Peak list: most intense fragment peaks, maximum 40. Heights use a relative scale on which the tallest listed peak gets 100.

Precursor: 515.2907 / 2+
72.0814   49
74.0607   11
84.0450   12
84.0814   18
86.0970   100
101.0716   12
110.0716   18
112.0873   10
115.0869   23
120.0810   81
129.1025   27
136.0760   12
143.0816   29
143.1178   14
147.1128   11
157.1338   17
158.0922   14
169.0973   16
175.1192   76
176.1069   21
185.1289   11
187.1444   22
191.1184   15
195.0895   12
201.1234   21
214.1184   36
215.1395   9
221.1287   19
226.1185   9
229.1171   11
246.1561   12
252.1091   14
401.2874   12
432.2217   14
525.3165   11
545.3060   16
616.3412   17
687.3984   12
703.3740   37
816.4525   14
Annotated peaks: y1 175.1192, y2 246.1561, y4 432.2217, y5 545.3060, y6 616.3412, y7 703.3740, y8 816.4525, b2 143.0816, b3 214.1184, y1-NH3 158.0922, a2 115.0869, AL-CO internal 157.1338, AL internal 185.1289, LS internal 201.1234, imm E-H2O 84.0450, imm L/I 86.0970, imm R-NH3 112.0873
Peptide call: AAALSALGEAR (confidence 99%)
Calculated monoisotopic mass: 1028.5615 Da
Matched intensity: 51%
Bond coverage: 8 of 10
Taxon: Streptomyces peucetius

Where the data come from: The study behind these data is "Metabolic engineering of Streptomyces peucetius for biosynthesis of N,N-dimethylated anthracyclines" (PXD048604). Species: Streptomyces peucetius subsp. caesius. The protein sample was treated with trypsin for digestion. Instrument used: Q Exactive HF. Fragmentation used: HCD.